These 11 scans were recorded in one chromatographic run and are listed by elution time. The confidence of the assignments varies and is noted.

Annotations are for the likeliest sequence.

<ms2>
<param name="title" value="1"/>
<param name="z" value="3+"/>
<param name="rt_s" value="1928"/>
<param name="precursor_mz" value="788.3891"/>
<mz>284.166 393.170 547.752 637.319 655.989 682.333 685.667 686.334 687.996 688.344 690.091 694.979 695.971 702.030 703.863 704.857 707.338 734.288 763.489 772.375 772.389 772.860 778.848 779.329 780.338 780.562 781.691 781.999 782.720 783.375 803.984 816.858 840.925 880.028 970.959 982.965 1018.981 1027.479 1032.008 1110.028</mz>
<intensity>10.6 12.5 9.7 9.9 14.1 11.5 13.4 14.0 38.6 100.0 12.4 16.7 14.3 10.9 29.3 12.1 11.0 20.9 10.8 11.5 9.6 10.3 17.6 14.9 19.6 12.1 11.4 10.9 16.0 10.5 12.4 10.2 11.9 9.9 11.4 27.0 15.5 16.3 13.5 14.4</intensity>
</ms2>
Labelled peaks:
ion	m/z
b3-H2O	284.166
b12++	686.334
y12++	703.863
y13++	772.375
prec-NH3+++	782.720
y14++	840.925
b17++	970.959
y16++	982.965
b18-NH3++	1018.981
b18++	1027.479
Plausible peptides:
- TSLPHFHHPETSRPDSNIYK, very likely
Modifications: none | Elemental formula: C105H155N31O32 | From protein: Dematin (DMTN, Q08495) | Measured neutral mass: 2362.145 Da | Residues the ladder does not order: T1-P4, H5-F6, P9-S12, R13-N17, Y19-K20

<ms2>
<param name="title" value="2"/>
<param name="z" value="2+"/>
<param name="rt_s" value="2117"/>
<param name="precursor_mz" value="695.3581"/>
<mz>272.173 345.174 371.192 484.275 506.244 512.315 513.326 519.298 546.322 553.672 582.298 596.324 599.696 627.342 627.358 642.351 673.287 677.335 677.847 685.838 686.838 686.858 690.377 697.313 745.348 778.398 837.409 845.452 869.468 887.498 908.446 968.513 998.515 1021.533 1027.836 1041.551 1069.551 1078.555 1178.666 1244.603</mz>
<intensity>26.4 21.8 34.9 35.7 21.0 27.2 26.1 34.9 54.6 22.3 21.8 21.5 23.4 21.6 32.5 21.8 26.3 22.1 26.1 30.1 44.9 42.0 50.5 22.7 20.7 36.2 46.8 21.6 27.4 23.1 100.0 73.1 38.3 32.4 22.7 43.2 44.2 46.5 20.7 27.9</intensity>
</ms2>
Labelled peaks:
ion	m/z
b4	512.315
prec-NH3++	686.838
b7	869.468
b8	998.515
a9	1041.551
b9	1069.551
Plausible peptides:
- LRLEEEVEAC(pam)K, very likely
Modifications: propionamide on C10 | Elemental formula: C58H100N16O21S | From protein: Microtubule-actin cross-linking factor 1, isoforms 1/2/3/4/5 (MACF1, Q9UPN3) | Measured neutral mass: 1388.702 Da | Residues the ladder does not order: L1-E4, E5-V7, C10-K11

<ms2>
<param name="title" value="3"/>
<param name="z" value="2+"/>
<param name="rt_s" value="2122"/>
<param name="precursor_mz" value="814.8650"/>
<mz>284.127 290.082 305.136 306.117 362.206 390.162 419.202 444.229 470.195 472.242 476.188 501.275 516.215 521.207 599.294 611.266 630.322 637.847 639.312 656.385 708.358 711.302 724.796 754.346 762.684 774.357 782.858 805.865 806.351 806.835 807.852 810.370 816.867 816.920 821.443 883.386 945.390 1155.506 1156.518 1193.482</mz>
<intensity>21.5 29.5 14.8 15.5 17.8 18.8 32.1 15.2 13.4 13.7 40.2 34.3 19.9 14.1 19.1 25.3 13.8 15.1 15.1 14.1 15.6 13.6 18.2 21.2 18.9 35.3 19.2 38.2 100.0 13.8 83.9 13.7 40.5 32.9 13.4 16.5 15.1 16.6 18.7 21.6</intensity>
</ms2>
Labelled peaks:
ion	m/z
b3-H2O	305.136
b3-NH3	306.117
b4-NH3	419.202
y6	754.346
prec-CH4SO++	782.858
y7	883.386
y9	1193.482
Plausible peptides:
- QGHIYM(ox)EMNFTNK, very likely
Modifications: oxidation on M6 | Elemental formula: C70H105N19O22S2 | From protein: AP-2 complex subunit beta (AP2B1, P63010) | Measured neutral mass: 1627.715 Da | Residues the ladder does not order: Q1-I4, Y5-M6, M8-K13

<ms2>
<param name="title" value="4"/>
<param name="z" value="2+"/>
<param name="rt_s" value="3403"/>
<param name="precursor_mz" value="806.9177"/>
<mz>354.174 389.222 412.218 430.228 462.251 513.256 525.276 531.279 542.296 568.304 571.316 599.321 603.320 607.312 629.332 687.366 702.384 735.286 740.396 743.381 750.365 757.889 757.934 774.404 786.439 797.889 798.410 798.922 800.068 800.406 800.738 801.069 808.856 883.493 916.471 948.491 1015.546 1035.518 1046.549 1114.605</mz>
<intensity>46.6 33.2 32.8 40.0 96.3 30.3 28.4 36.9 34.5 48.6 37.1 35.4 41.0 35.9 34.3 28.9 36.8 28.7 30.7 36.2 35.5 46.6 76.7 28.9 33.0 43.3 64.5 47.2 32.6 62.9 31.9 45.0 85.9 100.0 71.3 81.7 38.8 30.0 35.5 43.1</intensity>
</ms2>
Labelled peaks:
ion	m/z
y4	462.251
b5	629.332
b7	743.381
y14++	750.365
prec-NH3++	798.410
Plausible peptides:
- LRPDFGGPPVDVGMR, very likely
Modifications: none | Elemental formula: C71H113N21O20S | From protein: Gamma-aminobutyric acid receptor subunit beta-1 (GABRB1, P18505) | Measured neutral mass: 1611.821 Da | Residues the ladder does not order: R2-F5, P8-D11, V12-R15

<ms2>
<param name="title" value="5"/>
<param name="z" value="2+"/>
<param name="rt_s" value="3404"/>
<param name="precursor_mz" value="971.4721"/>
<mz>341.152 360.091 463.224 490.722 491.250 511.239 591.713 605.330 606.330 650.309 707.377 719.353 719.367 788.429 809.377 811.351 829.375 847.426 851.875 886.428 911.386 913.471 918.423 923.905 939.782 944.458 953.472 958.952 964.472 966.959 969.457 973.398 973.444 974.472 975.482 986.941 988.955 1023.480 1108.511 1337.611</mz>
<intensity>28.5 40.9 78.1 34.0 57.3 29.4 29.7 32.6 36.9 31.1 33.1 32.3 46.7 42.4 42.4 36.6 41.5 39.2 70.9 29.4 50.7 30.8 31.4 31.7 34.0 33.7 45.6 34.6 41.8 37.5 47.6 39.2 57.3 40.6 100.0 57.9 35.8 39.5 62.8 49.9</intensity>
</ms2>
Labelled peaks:
ion	m/z
y9++	511.239
b6	605.330
y7	719.367
y8	847.426
y10	1108.511
y12	1337.611
Plausible peptides:
- GLVSTFTQSC(pam)QGSLSEAR, very likely
Modifications: propionamide on C10 | Elemental formula: C80H132N24O30S | From protein: Kinesin-like protein KIFC2 (KIFC2, Q96AC6) | Measured neutral mass: 1940.930 Da | Residues the ladder does not order: G1-F6, T7-Q8, G12-R18

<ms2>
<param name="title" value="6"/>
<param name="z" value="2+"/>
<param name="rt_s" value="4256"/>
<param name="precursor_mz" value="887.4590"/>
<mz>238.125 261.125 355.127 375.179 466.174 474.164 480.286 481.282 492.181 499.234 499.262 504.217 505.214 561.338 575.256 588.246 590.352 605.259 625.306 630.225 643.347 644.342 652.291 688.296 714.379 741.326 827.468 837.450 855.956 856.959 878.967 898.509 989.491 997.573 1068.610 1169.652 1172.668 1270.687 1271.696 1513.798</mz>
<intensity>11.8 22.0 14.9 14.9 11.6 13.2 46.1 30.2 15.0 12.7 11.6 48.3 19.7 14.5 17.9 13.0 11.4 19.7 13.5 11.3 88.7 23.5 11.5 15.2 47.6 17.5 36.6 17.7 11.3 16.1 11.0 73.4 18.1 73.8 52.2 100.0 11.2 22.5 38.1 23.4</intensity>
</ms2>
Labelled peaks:
ion	m/z
b2	261.125
y4	480.286
int(M(ox)NET)	492.181
b4	504.217
b5	605.259
y5	643.347
b6-H2O	688.296
y6	714.379
y7	827.468
y8	898.509
y9	997.573
y10	1068.610
y11	1169.652
y12	1270.687
y14	1513.798
Plausible peptides:
- LM(ox)NETTAVALAYGIYK, near certain
Modifications: oxidation on M2 | Elemental formula: C80H128N18O25S | Measured neutral mass: 1772.903 Da | Residues the ladder does not order: L1-M2, N3-E4, G13-K16

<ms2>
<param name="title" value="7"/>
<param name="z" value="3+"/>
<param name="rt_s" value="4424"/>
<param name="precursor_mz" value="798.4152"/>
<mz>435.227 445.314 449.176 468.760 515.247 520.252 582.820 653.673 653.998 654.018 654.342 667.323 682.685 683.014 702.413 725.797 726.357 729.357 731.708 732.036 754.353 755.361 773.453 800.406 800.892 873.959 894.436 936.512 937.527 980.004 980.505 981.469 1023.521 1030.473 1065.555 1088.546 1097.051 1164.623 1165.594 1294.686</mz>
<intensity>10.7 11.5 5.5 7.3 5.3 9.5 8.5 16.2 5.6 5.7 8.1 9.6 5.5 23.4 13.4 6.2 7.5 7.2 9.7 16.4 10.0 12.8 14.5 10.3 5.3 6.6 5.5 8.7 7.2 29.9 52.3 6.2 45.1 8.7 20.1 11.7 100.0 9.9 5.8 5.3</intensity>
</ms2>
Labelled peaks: no assignments
Plausible peptides: no reliable match
Measured neutral mass: 2392.224 Da

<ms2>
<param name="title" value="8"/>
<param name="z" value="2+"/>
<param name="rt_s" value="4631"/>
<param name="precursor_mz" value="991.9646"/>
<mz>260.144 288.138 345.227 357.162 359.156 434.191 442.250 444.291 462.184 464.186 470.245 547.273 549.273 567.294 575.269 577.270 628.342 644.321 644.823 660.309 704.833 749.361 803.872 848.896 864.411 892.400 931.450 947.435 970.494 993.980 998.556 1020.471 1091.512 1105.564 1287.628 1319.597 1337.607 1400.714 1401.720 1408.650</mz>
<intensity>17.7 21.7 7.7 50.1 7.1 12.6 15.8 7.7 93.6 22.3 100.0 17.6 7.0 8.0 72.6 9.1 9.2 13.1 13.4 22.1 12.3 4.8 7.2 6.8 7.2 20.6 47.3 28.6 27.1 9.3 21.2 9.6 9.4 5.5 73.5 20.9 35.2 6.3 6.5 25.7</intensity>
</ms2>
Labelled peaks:
ion	m/z
a2	260.144
b2	288.138
a3	434.191
b3	462.184
a4	547.273
b4	575.269
y12++	704.833
y12	1408.650
Plausible peptides:
- TWC(pam)LPADWGDLQTYSR, toss-up
Measured neutral mass: 1981.915 Da

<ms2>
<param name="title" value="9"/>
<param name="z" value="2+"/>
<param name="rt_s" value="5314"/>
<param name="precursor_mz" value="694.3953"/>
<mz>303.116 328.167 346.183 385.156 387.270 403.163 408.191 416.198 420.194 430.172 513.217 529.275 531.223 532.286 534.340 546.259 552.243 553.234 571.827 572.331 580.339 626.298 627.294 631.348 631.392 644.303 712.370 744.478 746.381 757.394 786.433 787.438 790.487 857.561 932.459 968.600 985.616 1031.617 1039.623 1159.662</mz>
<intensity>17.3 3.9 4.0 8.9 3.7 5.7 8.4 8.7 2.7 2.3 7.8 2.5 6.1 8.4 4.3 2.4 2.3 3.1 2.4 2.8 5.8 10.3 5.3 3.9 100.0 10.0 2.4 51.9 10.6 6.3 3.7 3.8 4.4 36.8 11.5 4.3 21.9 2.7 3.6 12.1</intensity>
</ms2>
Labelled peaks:
ion	m/z
b3-H2O	385.156
y3	387.270
b3	403.163
int(C(pam)QL)	416.198
b4-H2O	513.217
b4	531.223
y4	534.340
y9-NH3++	571.827
y9-NH3++ isotope	572.331
y9++	580.339
b5-H2O	626.298
y5	631.392
b5	644.303
y6	744.478
b6	757.394
y7	857.561
y8-NH3	968.600
y8	985.616
y9	1159.662
Plausible peptides:
- EVC(pam)QLLPFLVR, near certain
Modifications: propionamide on C3 | Elemental formula: C64H106N16O16S | From protein: Neurochondrin (NCDN, Q9UBB6) | Measured neutral mass: 1386.776 Da | Residues the ladder does not order: E1-V2, L9-R11

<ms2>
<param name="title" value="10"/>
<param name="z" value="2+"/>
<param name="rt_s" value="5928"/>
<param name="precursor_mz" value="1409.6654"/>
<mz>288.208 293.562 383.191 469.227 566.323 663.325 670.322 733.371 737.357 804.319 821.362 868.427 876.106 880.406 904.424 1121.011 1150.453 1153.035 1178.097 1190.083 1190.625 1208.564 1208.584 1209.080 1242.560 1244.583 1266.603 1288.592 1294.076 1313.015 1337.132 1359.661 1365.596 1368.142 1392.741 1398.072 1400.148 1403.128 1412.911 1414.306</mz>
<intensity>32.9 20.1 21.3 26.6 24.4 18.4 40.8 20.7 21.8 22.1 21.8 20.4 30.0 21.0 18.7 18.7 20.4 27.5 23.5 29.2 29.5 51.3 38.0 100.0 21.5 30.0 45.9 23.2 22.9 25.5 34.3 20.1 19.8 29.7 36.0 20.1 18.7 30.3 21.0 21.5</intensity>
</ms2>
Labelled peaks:
ion	m/z
b6	670.322
y22++	1208.584
y22++ isotope	1209.080
Plausible peptides:
- IC(pam)DPGLTSFEPEALGNLVEGMDFHR, toss-up
Measured neutral mass: 2817.316 Da

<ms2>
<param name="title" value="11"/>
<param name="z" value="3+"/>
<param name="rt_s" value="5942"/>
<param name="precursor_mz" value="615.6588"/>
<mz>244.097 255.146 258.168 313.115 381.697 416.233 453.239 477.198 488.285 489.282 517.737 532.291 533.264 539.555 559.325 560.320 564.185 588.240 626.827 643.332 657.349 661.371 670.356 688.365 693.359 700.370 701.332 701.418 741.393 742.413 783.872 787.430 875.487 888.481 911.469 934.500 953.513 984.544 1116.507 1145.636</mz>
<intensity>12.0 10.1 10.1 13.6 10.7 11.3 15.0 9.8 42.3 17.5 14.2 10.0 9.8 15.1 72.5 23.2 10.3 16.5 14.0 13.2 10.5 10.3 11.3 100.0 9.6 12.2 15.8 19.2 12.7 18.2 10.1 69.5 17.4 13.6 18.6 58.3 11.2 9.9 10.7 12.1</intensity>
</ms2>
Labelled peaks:
ion	m/z
y4	488.285
y5	559.325
b5	588.240
y6-H2O	670.356
y6	688.365
b6	701.332
y7	787.430
b8	911.469
y8	934.500
Plausible peptides:
- GIDQC(pam)IPLFVEAALER, very likely
Modifications: propionamide on C5 | Elemental formula: C82H133N21O25S | From protein: Importin-7 (IPO7, O95373) | Measured neutral mass: 1843.955 Da | Residues the ladder does not order: G1-C5, P7-L8, A13-R16

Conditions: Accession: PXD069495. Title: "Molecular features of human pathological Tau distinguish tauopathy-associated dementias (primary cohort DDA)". The biological material was derived from Homo sapiens. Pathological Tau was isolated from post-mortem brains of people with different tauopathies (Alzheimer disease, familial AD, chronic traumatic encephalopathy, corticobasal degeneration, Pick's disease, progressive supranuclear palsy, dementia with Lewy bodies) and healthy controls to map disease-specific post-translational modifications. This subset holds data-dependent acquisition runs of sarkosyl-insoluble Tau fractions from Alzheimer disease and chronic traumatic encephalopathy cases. Experimental condition: material: cerebral cortex; clinical group: chronic traumatic encephalopathy; extract: sarkosyl-insoluble fraction. Peptides were generated by digestion with trypsin. Data acquired on timsTOF Pro.